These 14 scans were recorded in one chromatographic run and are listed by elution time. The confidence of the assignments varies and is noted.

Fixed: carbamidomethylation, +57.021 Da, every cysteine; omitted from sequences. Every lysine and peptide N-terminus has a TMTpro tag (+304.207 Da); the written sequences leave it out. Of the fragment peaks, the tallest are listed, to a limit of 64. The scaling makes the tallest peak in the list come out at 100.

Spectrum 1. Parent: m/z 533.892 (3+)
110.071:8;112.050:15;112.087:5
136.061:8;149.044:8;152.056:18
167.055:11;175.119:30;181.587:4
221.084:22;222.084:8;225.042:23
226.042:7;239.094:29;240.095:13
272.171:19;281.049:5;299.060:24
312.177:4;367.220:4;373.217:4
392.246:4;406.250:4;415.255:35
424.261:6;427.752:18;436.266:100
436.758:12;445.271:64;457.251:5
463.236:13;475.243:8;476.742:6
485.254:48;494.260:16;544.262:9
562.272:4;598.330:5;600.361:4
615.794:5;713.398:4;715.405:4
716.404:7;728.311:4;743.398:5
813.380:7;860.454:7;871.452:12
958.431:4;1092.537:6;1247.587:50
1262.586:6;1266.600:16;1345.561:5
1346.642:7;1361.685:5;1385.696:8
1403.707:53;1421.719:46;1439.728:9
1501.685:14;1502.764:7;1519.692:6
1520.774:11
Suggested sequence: SQRS[Phospho]DS[Phospho]YHR
Assignment confidence: 75%
Other candidates: anything else - 25%
Identified fragments: 175.12 = y1; 312.18 = y2; 475.24 = y3; 392.25 = b1; 958.43 = b5; 544.26 = y4-H3PO4; 373.22 = b4-H3PO4++; 860.45 = b5-H3PO4; 110.07 = imm(H); 112.09 = imm(R-NH3)

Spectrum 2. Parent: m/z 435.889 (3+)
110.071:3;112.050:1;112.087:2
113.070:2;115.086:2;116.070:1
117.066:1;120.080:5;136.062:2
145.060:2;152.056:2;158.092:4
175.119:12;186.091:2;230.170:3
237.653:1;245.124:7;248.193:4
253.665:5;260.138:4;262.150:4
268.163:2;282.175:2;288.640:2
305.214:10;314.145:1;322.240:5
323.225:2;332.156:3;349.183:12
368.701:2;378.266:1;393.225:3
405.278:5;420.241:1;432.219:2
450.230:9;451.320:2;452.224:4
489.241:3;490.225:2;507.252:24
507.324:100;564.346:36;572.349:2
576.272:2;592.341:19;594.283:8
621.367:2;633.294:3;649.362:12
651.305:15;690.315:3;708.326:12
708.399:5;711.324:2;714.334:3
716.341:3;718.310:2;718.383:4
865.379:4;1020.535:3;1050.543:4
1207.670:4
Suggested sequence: FLAT[Phospho]GQER
Assignment confidence: 25%
Other candidates: anything else - 75%
Identified fragments: 175.12 = y1; 432.22 = y3; 489.24 = y4; 245.12 = y4++; 158.09 = y1-NH3; 112.09 = imm(R-NH3); 120.08 = imm(F); 305.21 = whole tag

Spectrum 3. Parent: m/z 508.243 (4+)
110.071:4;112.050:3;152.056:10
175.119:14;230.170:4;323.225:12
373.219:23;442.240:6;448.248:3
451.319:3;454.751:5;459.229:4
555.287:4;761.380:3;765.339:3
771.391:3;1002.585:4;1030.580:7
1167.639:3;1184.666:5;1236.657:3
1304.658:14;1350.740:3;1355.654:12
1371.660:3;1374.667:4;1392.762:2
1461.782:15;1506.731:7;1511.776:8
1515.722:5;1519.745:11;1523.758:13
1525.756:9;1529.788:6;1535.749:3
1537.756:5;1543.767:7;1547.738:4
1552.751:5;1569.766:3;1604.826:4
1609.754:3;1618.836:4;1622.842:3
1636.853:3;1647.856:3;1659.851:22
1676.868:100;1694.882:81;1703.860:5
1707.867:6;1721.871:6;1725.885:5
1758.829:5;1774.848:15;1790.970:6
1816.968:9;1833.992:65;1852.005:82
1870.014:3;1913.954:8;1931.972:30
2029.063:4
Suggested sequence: no reliable match

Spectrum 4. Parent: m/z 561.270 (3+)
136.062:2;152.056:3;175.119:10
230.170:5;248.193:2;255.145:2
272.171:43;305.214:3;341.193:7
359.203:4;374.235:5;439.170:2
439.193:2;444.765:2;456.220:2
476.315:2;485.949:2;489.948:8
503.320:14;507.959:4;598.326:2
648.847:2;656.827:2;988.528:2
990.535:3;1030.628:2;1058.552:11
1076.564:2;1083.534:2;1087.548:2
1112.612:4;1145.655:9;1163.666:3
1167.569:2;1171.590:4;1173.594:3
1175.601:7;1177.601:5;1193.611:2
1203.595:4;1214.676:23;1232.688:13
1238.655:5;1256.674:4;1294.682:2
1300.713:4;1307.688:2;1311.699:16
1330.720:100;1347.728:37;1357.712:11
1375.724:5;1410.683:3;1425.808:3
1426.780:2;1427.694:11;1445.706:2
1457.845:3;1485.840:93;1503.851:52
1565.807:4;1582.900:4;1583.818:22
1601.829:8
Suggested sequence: S[Phospho]SHKDS[Phospho]PR
Assignment confidence: 85%
Other candidates: anything else - 15%
Molecular formula: C52[13C]14H112N16[15N]4O26P2
Explained intensity: 14%
Order not fixed by the main ion series: S1-D5
Identified fragments: 175.12 = y1; 272.17 = y2; 439.17 = y3; 255.15 = y2-NH3; 341.19 = y3-H3PO4; 456.22 = y4-H3PO4; 444.77 = y5-H3PO4++; 1112.61 = y7-H3PO4; 598.33 = b3-H3PO4; 1030.63 = b4-H3PO4; 1145.66 = b5-H3PO4; 656.83 = b6-H3PO4++; 305.21 = whole tag

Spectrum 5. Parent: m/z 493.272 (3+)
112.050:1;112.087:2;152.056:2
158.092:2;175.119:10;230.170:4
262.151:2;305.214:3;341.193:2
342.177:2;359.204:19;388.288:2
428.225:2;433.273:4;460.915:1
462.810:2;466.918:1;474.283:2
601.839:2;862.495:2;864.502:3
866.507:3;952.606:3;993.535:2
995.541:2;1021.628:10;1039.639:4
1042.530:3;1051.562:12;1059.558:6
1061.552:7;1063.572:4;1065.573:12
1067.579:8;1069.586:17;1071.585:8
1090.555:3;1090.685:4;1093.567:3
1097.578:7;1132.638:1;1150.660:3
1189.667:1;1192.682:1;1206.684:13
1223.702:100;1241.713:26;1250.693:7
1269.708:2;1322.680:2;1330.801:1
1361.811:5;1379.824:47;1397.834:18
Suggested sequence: QSKS[Phospho]PSR
Assignment confidence: 90%
Molecular formula: C47[13C]14H107N14[15N]4O21P
Explained intensity: 15%
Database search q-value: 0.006
Order not fixed by the main ion series: S2-K3
Identified fragments: 175.12 = y1; 262.15 = y2; 359.20 = y3; 433.27 = b1; 952.61 = b3; 158.09 = y1-NH3; 341.19 = y3-H2O; 342.18 = y3-NH3; 428.23 = y4-H3PO4; 474.28 = y6-H3PO4++; 1021.63 = b4-H3PO4; 112.09 = imm(R-NH3); 305.21 = whole tag

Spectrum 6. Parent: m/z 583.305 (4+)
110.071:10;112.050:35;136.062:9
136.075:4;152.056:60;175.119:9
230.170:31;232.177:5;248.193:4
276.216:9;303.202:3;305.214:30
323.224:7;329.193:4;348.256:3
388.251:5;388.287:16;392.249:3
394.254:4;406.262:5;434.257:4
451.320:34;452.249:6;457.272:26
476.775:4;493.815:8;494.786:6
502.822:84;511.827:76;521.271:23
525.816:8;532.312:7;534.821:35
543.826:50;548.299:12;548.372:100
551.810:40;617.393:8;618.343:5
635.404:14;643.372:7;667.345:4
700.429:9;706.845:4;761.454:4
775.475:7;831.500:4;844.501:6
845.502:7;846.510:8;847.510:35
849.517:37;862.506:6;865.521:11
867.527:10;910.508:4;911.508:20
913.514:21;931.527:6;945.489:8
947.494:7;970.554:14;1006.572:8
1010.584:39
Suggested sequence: unassigned

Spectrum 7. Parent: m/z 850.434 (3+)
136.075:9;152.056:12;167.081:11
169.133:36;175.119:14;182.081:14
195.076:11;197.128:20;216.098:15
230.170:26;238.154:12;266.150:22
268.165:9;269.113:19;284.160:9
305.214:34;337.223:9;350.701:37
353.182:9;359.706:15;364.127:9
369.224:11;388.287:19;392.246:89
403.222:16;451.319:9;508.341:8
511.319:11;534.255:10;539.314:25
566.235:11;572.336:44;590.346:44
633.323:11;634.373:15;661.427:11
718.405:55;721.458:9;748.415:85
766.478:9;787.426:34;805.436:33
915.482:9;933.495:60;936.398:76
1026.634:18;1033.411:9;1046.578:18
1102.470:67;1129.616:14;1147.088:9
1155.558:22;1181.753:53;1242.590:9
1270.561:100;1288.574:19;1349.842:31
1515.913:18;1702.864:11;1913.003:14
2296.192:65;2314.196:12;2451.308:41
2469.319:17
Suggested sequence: SFPIKPAPS[Phospho]PSWSGSCR
Assignment confidence: 95%
Molecular formula: C99[13C]14H176N25[15N]4O33PS
Explained intensity: 36%
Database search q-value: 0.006
Order not fixed by the main ion series: P3-K5, P6-A7, P8-S9, P10-W12, S13-C16
Identified fragments: 175.12 = y1; 566.24 = y5; 936.40 = y8; 392.25 = b1; 539.31 = b2; 1181.75 = b5; 1349.84 = b7; 1102.47 = y10-H3PO4; 1270.56 = y12-H3PO4; 1702.86 = y13-H3PO4; 1913.00 = y15-H3PO4; 1515.91 = b9-H3PO4; 511.32 = a2; 266.15 = int. PAP; 305.21 = whole tag

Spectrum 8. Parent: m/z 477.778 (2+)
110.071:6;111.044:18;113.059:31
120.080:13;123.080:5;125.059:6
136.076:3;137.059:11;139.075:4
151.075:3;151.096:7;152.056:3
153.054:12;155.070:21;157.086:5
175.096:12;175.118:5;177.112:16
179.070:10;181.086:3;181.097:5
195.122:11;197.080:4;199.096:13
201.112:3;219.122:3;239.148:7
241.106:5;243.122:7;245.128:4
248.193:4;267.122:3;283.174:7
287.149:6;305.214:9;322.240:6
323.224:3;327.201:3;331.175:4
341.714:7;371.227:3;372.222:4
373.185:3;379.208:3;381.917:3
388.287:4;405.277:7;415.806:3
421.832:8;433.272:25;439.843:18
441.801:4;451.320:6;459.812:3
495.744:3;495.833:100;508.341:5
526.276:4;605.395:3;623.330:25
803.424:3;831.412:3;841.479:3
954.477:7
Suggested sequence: no peptide assigned

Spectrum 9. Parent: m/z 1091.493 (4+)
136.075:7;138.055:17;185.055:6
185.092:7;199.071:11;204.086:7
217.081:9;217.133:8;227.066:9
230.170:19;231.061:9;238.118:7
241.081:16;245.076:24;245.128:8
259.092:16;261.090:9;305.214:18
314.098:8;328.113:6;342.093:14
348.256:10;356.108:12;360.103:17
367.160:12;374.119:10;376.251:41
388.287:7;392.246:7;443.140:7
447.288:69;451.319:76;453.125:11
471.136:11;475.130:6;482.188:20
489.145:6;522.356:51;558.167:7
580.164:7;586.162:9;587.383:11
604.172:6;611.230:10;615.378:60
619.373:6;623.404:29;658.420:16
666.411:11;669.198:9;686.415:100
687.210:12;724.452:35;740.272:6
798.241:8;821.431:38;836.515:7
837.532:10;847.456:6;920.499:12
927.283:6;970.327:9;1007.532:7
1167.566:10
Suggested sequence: unassigned

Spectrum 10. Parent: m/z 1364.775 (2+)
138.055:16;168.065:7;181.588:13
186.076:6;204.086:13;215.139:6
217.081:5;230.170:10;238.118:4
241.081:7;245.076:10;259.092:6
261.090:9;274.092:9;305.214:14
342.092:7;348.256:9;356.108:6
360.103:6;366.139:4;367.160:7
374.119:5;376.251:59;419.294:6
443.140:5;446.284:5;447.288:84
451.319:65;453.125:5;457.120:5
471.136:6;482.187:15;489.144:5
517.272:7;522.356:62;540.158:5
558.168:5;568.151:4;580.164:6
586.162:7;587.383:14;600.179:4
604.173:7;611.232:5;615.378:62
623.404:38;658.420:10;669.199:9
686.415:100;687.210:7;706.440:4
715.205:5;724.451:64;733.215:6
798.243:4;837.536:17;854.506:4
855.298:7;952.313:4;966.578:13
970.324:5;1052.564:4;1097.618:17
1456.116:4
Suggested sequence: no reliable match

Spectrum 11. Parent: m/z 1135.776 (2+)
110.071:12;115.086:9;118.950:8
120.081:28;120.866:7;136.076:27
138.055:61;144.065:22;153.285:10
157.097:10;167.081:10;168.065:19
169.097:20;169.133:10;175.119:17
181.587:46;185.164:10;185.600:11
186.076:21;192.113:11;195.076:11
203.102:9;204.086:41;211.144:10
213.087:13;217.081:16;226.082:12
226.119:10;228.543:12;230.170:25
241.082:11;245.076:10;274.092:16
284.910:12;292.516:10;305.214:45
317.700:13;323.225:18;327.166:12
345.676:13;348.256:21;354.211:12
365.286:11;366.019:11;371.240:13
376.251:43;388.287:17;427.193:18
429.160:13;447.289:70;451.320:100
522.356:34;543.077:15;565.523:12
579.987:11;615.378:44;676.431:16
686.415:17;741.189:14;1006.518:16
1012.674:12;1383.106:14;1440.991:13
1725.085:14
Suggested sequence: unassigned

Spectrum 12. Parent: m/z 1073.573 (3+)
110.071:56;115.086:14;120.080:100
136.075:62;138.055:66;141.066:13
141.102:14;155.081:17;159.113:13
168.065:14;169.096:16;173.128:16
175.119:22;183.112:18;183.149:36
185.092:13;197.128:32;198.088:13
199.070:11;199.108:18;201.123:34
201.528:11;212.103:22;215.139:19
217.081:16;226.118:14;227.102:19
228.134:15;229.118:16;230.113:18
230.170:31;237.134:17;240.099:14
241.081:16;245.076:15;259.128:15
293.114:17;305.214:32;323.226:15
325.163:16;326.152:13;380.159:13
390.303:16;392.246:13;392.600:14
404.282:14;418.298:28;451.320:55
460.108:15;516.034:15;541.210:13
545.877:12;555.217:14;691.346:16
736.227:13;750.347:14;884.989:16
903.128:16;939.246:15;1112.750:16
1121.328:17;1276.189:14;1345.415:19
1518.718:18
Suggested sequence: no reliable match

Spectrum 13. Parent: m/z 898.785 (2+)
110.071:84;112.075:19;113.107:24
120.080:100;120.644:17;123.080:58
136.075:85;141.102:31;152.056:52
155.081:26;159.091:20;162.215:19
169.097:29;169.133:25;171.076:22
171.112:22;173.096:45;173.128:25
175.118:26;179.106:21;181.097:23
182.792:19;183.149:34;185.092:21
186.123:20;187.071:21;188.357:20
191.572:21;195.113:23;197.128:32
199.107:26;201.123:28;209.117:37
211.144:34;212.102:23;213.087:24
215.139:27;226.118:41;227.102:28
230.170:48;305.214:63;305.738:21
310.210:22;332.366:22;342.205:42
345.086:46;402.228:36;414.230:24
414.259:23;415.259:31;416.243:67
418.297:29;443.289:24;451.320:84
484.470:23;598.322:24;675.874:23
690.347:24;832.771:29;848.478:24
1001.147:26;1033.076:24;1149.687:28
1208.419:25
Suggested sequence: unassigned

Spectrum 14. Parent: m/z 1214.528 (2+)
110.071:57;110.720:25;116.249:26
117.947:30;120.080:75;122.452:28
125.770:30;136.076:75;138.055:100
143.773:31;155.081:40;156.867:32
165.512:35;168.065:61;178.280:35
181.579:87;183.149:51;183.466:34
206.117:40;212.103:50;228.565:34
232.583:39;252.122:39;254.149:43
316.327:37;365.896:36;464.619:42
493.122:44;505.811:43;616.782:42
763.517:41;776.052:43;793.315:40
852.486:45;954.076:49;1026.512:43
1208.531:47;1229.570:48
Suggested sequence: unknown

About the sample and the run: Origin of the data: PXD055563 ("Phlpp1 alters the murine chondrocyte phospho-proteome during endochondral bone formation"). The sample is from Mus musculus. Sample conditions: material: chondrocytes; extract: phosphopeptide enriched (Fe-NTA); fraction: 02. Protease used: trypsin. Acquisition instrument: Orbitrap Fusion Lumos.